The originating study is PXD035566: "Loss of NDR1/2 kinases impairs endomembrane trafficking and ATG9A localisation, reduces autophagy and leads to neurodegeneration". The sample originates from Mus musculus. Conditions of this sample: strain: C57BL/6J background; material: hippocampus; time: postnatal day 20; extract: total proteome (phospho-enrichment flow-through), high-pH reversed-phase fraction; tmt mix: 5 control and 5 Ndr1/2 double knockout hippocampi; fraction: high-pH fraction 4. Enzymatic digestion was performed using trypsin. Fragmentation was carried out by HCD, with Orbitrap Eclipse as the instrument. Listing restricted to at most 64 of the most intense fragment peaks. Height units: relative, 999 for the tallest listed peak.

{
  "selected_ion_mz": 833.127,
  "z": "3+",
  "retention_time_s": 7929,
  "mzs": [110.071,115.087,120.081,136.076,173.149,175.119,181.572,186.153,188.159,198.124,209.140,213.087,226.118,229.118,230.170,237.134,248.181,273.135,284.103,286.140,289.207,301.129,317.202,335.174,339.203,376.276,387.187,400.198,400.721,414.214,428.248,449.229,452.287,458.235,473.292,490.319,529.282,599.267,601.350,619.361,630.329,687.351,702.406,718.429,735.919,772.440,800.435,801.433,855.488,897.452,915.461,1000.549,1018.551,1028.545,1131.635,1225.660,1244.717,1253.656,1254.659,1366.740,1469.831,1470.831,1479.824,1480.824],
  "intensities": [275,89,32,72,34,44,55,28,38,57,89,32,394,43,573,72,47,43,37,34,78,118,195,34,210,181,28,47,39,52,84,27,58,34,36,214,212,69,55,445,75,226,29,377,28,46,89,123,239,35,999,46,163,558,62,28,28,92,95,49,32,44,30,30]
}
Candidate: [+229.1629]-SPDTGLDLPQLLYHVENK[+229.1629]
Conf.: 0.99
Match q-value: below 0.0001
Species: Mus musculus
Measured neutral mass: 2496.359 Da
Residues the ladder does not order: P2-D3, P9-Q10
Matched peaks: b7 at 915.461 | cleaved tag at 230.170 | b8 at 1028.545 | y3 at 619.361 | PQ internal at 226.118 | y4 at 718.429 | imm. H at 110.071 | y5 at 855.488 | b5 at 687.351 | y2 at 490.319 | b3 at 529.282 | LPQ internal at 339.203 | b1 at 317.202 | y1 at 376.276 | y6 at 1018.551 | YH internal at 301.129 | b10 isotope at 1254.659 | b10 at 1253.656 | HV-CO internal at 209.140 | b6 at 800.435 | y5++ at 428.248 | a1 at 289.207 | b4 at 630.329 | imm. Y at 136.076 | HV internal at 237.134 | PDTGLD internal at 599.267 | y7 at 1131.635 | LPQL internal at 452.287 | PQ-CO internal at 198.124 | y3-H2O at 601.350 | LYH internal at 414.214 | b11 at 1366.740 | YHV internal at 400.198 | a6 at 772.440 | y6-H2O at 1000.549 | y10 isotope at 1470.831 | YH-CO internal at 273.135 | LD internal at 229.118 | y2-NH3 at 473.292 | b7-H2O at 897.452 | GLD internal at 286.140 | PD internal at 213.087 | y10 at 1469.831 | b12 isotope at 1480.824 | b12 at 1479.824 | DTGL internal at 387.187 | a10 at 1225.660 | y8 at 1244.717